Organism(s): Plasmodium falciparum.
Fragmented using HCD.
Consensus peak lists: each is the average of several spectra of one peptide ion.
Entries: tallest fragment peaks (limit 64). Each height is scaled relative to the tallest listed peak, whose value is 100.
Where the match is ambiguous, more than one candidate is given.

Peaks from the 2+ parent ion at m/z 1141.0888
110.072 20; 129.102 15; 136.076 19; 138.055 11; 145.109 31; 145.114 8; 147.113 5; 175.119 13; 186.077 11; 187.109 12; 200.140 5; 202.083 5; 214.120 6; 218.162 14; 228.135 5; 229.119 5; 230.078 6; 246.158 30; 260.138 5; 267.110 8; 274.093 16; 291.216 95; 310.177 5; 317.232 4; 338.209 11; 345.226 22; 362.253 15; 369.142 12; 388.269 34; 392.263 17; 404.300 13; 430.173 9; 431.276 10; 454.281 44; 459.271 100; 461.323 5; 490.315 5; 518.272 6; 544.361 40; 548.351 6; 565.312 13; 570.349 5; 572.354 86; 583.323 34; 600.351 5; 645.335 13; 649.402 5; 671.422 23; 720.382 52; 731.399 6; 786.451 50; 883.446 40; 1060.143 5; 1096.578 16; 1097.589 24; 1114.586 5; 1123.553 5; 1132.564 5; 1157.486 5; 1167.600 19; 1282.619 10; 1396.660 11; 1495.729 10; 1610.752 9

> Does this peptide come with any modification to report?
Yes. Reportable: an iTRAQ 4-plex tag on the N-terminus and an iTRAQ 4-plex tag on K17.

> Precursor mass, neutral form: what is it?
2280.163 Da, calculated as (m/z − 1.00728) × 2.

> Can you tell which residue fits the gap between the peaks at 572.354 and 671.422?
Spacing 99.068 -> valine (V), residue mass 99.068.

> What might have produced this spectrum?
(+144.10)-TVNLVDVNDANVYHEYK(+144.10)
Confidence in the match: 0.99
Alternative assignments: n/a

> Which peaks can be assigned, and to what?
459.271: b3
291.216: y1
572.354: b4
720.382: y4
786.451: b6
454.281: y2
883.446: y5
544.361: a4
583.323: y3
145.109: cleaved tag
246.158: b1
671.422: b5
345.226: b2
110.072: imm(H)
1167.600: y8
136.076: imm(Y)
218.162: a1
565.312: y3-H2O
1396.660: y10
431.276: a3
1495.729: y11
1282.619: y9
430.173: internal YHE
1610.752: y12
267.110: internal HE
230.078: internal ND
214.120: internal VN
228.135: internal NL
1114.586: b9
200.140: internal NL-CO
202.083: internal ND-CO
317.232: a2

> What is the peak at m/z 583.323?
Peak m/z 583.323 -> y3: the last 3 residues (EYK), charge 1+.

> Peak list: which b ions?
b1, b2, b3, b4, b5, b6 and b9.

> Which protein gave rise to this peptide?
P-type sodium-transporting ATPase4 (ATP4, A0A143ZZK9), residues 1038 to 1054.